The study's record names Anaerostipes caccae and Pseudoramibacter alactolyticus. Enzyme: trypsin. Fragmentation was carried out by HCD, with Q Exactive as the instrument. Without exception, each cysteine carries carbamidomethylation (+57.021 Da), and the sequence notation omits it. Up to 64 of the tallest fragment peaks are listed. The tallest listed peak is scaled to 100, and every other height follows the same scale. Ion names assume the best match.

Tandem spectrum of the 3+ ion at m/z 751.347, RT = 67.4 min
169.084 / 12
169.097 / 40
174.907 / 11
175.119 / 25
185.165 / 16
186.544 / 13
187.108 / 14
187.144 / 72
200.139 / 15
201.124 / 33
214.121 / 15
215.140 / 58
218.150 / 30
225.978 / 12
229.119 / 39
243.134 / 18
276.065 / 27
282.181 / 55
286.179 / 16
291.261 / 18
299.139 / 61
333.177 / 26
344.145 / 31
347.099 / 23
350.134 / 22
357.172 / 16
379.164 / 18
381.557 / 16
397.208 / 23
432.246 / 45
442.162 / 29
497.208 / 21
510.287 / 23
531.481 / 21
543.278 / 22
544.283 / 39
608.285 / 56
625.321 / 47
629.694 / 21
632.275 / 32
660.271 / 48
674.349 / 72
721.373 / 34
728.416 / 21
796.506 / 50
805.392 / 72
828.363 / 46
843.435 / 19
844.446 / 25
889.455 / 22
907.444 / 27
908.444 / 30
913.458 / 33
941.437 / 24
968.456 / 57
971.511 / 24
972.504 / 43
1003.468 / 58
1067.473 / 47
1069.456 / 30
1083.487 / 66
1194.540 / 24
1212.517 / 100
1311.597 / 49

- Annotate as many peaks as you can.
  218.15 -> y2; 333.18 -> y3; 432.25 -> y4; 674.35 -> y6; 805.39 -> y7; 968.46 -> y8; 1083.49 -> y9; 1212.52 -> y10; 1311.60 -> y11; 442.16 -> b3; 660.27 -> b5; 828.36 -> b7; 941.44 -> b8; 200.14 -> y2-H2O; 201.12 -> y2-NH3; 543.28 -> y5-NH3; 299.14 -> a2; 632.28 -> a5; 282.18 -> PAI internal; 344.15 -> VED internal; 350.13 -> YDA internal; 497.21 -> YDAF internal; 625.32 -> PAIVED internal

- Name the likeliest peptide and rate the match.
  YYDAFPAIVEDYMNQVN(deam)AK
Confidence: very strong, 99%

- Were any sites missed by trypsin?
  None were missed.